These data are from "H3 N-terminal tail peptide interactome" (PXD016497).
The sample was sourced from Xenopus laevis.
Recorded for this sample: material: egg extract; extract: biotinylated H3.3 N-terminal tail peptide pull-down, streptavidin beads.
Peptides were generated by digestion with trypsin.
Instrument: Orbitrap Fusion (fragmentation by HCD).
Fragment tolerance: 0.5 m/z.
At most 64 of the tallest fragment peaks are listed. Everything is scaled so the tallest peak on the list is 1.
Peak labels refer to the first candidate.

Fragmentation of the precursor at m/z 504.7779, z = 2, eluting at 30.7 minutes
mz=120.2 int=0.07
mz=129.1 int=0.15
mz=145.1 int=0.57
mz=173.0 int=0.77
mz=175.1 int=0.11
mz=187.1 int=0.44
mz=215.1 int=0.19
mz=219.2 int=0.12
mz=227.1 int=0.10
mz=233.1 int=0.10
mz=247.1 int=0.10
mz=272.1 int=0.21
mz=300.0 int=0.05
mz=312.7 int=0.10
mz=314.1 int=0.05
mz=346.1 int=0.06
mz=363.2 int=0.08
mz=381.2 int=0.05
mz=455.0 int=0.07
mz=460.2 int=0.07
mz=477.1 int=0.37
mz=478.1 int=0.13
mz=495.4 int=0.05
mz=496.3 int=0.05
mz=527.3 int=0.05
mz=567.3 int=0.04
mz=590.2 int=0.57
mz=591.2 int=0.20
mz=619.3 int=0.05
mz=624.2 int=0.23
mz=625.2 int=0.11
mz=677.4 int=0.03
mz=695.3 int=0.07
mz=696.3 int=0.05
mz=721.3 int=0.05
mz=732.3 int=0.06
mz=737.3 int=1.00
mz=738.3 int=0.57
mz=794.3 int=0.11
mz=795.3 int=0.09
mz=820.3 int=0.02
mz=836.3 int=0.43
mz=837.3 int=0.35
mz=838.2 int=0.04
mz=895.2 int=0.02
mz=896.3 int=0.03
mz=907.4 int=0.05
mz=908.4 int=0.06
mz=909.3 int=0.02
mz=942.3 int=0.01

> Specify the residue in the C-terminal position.
Arginine (R).

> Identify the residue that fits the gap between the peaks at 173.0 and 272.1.
The gap comes to 99.1. The residue that fits is valine (V), residue mass 99.1.

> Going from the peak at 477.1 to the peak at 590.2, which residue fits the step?
Peak-to-peak difference 113.1; matches leucine or isoleucine (L/I), residue mass 113.1.

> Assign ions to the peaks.
a2 145.1, b2 173.0, y1 175.1, b3 272.1, y3-NH3 346.1, y3 363.2, y4-NH3 460.2, y4 477.1, y4 isotope 478.1, y5 590.2, y5 isotope 591.2, y6 737.3, y6 isotope 738.3, y7 836.3, y8 907.4

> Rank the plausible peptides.
TAVFINTSR
Confidence in the match: very high

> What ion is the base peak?
The peak at m/z 737.3 comes from y6, that is, the last 6 residues (FINTSR), charge 1+.